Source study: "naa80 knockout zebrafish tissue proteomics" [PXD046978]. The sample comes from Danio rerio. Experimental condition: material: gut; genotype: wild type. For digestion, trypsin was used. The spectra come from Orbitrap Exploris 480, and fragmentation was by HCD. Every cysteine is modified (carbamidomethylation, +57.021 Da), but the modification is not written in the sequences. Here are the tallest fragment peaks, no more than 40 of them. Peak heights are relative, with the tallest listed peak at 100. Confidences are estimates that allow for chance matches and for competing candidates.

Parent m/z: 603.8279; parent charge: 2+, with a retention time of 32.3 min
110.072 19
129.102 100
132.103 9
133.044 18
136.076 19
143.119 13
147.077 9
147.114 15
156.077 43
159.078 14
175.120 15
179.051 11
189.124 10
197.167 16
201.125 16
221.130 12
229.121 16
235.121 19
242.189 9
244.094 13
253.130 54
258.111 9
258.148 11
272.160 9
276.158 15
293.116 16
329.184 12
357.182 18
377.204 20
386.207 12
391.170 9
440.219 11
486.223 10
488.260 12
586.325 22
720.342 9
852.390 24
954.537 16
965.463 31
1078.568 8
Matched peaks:
y1: 156.08
y2: 253.13
y7: 852.39
y8: 965.46
y9: 1078.57
b2: 242.19
b8: 954.54
y2-H2O: 235.12
y6-NH3: 720.34
internal IDQ: 357.18
internal IDQE: 486.22
imm(H): 110.07
Proposed sequence: KIIDQEINPH
Match probability: 99%
Molecular formula: C53H87N15O17 | Calculated mass: 1205.6404 Da | Precursor mass error: +0.7 ppm | Backbone bonds with an ion: 5 of 9 | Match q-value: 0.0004 | Neutral mass: 1205.641 Da | Specificity: one end was not made by the enzyme